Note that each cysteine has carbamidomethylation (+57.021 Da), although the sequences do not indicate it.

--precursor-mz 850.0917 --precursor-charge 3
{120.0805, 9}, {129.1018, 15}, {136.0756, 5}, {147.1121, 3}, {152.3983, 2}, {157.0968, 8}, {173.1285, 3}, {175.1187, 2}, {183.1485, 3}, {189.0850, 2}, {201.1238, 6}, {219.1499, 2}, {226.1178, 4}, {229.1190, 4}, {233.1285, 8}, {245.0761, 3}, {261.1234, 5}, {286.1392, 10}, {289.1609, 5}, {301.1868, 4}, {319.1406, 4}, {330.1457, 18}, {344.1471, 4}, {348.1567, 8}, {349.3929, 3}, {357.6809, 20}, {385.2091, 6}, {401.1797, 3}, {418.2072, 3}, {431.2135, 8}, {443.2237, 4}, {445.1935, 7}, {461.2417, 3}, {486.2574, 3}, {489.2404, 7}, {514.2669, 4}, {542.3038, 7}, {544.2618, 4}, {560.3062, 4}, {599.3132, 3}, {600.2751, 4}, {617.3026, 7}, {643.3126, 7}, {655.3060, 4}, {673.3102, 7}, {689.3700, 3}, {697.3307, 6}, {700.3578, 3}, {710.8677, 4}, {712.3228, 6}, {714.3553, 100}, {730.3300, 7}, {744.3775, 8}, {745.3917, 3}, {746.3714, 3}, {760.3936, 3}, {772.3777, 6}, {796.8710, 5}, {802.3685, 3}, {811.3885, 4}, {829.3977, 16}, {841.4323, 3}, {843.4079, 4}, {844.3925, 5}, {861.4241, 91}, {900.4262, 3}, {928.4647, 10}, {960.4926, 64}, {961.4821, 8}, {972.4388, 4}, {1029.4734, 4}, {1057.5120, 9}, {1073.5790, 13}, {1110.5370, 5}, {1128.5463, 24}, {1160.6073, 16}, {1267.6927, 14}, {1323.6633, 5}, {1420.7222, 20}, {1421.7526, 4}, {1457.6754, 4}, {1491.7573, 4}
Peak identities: 714.36 -> y6; 861.42 -> y7; 960.49 -> y8; 1128.55 -> b11; 357.68 -> y6(2+); 1420.72 -> y12; 330.15 -> internal PYS-18; 829.40 -> b8; 1160.61 -> y10; 129.10 -> a2; 1073.58 -> y9; 286.14 -> b3; 928.46 -> b9; 120.08 -> imm F; 1057.51 -> b10; 233.13 -> internal PY-28; 431.21 -> y7(2+); 348.16 -> internal PYS; 157.10 -> b2; 445.19 -> internal EVTD; 730.33 -> b7; 617.30 -> y5; 489.24 -> y4; 201.12 -> internal VT; 385.21 -> b4; 697.33 -> y6-17; 712.32 -> b7-18; 1110.54 -> b11-18; 844.39 -> y7-17; 261.12 -> internal PY; 289.16 -> y2; 1323.66 -> y11; 136.08 -> imm Y; 1491.76 -> y13; 226.12 -> internal PQ; 229.12 -> internal VE; 344.15 -> internal DEV; 710.87 -> y12(2+); 600.28 -> y5-17; 843.41 -> y7-18; 1457.68 -> b14-18; 811.39 -> b8-18; 560.31 -> internal PYSIV; 245.08 -> internal DE; 401.18 -> y3-17; 418.21 -> y3; 486.26 -> b5; 461.24 -> internal PYSI; 173.13 -> internal VT-28; 175.12 -> y1
Leading candidate: GVEVTDEVVEAPYSIVFPQAENR
Match probability: 99%
Formula: C113H174N28O39 | Calculated mass: 2547.2493 Da | Precursor mass error: +1.6 ppm | Matched intensity: 81% | Bonds covered: 20 of 22 | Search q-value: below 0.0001 | Organism: Pisum sativum | Measured neutral mass: 2547.253 Da | Residues whose order the peaks leave open: G1-V2, D6-E7

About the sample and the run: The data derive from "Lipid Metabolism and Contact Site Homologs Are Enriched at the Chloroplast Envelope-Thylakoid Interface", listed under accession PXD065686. Organism(s): Lathyrus oleraceus. The sample: material: chloroplast membrane fraction; extract: sucrose gradient membrane fraction, in-gel tryptic digest. Protease: trypsin. Measurements were performed with Orbitrap Eclipse as the instrument.